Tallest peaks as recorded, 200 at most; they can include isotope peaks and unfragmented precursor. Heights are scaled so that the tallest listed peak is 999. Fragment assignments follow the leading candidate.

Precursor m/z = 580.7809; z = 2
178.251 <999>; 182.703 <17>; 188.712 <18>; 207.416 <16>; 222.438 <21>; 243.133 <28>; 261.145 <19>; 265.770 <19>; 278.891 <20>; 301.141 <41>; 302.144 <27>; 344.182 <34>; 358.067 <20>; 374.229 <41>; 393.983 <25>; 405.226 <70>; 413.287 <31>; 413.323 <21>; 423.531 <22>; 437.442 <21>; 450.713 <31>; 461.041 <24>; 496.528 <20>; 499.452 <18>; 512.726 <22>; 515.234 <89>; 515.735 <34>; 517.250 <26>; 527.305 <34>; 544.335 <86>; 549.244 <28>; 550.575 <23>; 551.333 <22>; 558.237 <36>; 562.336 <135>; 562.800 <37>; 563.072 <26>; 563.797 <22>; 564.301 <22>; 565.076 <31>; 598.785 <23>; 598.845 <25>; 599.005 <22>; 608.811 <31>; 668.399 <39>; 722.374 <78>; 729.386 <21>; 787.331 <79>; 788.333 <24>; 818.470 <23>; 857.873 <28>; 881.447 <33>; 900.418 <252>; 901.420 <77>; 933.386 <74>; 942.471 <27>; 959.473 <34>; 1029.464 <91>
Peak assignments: 261.145 y(2) +EL, 374.229 y(3) +I, 787.331 b(6), 900.418 b(7) +I, 1029.464 b(8) +E, 243.133 y(2)-H2O, 788.333 b(6) iso1, 901.420 b(7) iso1
Rank 1: FM[+15.9949]SEYLIEL (weak) or M[+15.9949]LSYFELEL (very weak) or DRNNDTAIEI (very weak)

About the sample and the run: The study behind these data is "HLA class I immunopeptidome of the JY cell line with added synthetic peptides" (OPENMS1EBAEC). Sample species: Homo sapiens. Recorded for this sample: strain: JY cell line. Digestion enzyme: none used. Fragmentation by CID.